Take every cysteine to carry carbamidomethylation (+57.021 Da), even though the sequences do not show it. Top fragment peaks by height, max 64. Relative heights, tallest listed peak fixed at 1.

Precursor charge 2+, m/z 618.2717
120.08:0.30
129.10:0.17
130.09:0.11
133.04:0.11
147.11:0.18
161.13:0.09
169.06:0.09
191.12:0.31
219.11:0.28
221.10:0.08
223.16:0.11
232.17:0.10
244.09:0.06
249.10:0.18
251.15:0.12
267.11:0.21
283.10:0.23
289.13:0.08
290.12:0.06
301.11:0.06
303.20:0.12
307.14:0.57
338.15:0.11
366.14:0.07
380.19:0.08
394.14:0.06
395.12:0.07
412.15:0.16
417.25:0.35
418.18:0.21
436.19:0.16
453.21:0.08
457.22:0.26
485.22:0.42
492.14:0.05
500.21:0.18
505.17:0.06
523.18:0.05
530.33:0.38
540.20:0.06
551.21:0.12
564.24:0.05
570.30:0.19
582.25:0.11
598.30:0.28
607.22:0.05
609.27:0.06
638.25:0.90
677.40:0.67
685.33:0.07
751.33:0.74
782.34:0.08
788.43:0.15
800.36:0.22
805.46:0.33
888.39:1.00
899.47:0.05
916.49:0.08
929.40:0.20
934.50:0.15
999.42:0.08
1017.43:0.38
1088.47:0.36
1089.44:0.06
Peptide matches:
  FAEHISDECK | confident
Modifications: only the fixed ones | Molecular formula: C52H78N14O19S | Theoretical neutral mass: 1234.5288 Da | Error: +0.0 ppm | Cleavages seen: 9 of 9 | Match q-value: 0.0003 | Observed mass: 1234.529 Da | Termini: one end was not made by the enzyme
Fragment ions: 147.11: y1 | 307.14: y2 | 436.19: y3 | 551.21: y4 | 638.25: y5 | 751.33: y6 | 888.39: y7 | 1017.43: y8 | 1088.47: y9 | 219.11: b2 | 485.22: b4 | 598.30: b5 | 685.33: b6 | 800.36: b7 | 929.40: b8 | 1089.44: b9 | 129.10: y1-H2O | 130.09: y1-NH3 | 289.13: y2-H2O | 290.12: y2-NH3 | 418.18: y3-H2O | 999.42: y8-H2O | 500.21: y8-H2O 2+ | 782.34: b7-H2O | 191.12: a2 | 457.22: a4 | 570.30: a5 | 609.27: p-H2O 2+ | 223.16: int HI-CO | 249.10: int EH-H2O | 251.15: int HI | 267.11: int EH | 338.15: int AEH | 380.19: int EHI | 453.21: int HISD | 492.14: int SDEC | 120.08: imm F | 133.04: imm C(cam)

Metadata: organism=Mus musculus. Sample details: strain: EGFP-SSC cell line; material: spermatogonial stem cell lysate; time: 48 h differentiation co-culture; extract: biotin-streptavidin peptide pull-down, on-bead digest. Proteins were subjected to digestion with trypsin. Instrument used: Orbitrap Fusion Lumos. Note that fragments of known charge are reported as if singly charged.